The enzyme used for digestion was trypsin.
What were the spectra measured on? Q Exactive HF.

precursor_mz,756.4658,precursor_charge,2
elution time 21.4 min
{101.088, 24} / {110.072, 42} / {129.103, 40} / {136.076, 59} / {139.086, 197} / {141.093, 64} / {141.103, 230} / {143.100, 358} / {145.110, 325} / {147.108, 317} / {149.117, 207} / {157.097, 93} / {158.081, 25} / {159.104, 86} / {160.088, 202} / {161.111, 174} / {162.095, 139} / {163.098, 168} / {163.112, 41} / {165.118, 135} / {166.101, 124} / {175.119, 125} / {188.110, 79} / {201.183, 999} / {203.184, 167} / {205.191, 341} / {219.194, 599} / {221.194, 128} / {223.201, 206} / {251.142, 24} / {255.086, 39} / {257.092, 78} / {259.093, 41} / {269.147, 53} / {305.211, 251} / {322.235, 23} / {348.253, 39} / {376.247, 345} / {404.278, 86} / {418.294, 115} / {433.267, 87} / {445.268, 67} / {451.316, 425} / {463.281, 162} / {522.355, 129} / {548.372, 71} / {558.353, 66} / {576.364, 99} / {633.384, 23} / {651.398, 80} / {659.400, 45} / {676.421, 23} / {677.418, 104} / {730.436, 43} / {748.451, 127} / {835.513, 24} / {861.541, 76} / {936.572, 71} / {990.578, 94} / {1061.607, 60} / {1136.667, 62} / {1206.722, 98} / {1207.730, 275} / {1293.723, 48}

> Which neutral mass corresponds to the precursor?
1510.917 Da, which is the difference m/z − 1.00728 multiplied by 2.

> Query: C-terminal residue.
K, lysine.

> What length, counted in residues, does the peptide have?
Residues: 9.

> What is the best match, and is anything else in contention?
[+304.2054]-ASITALEAK[+304.2054] (99%)

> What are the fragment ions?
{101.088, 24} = ? / {110.072, 42} = ? / {129.103, 40} = ? / {136.076, 59} = ? / {139.086, 197} = ? / {141.093, 64} = ? / {141.103, 230} = ? / {143.100, 358} = ? / {145.110, 325} = ? / {147.108, 317} = ? / {149.117, 207} = ? / {157.097, 93} = ? / {158.081, 25} = ? / {159.104, 86} = ? / {160.088, 202} = ? / {161.111, 174} = ? / {162.095, 139} = ? / {163.098, 168} = ? / {163.112, 41} = ? / {165.118, 135} = ? / {166.101, 124} = ? / {175.119, 125} = ? / {188.110, 79} = ? / {201.183, 999} = ? / {203.184, 167} = ? / {205.191, 341} = ? / {219.194, 599} = ? / {221.194, 128} = ? / {223.201, 206} = ? / {251.142, 24} = ? / {255.086, 39} = ? / {257.092, 78} = ? / {259.093, 41} = ? / {269.147, 53} = ? / {305.211, 251} = whole tag / {322.235, 23} = ? / {348.253, 39} = a1 / {376.247, 345} = b1 / {404.278, 86} = ? / {418.294, 115} = ? / {433.267, 87} = ? / {445.268, 67} = b2-H2O / {451.316, 425} = y1 / {463.281, 162} = b2 / {522.355, 129} = y2 / {548.372, 71} = a3 / {558.353, 66} = b3-H2O / {576.364, 99} = b3 / {633.384, 23} = y3-H2O / {651.398, 80} = y3 / {659.400, 45} = b4-H2O / {676.421, 23} = ? / {677.418, 104} = b4 / {730.436, 43} = b5-H2O / {748.451, 127} = b5 / {835.513, 24} = y5 / {861.541, 76} = b6 / {936.572, 71} = y6 / {990.578, 94} = b7 / {1061.607, 60} = b8 / {1136.667, 62} = y8 / {1206.722, 98} = ? / {1207.730, 275} = ? / {1293.723, 48} = ?

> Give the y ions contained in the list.
y1, y2, y3, y5, y6 and y8.

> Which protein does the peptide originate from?
Myosin, heavy chain 10, non-muscle (A0A3Q1G966), residues 1856 to 1864 (other genes whose proteins hold it: 2).

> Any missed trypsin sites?
No missed sites.

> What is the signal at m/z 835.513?
That's y5 at m/z 835.513, in other words the last 5 residues (ALEAK), charge 1+.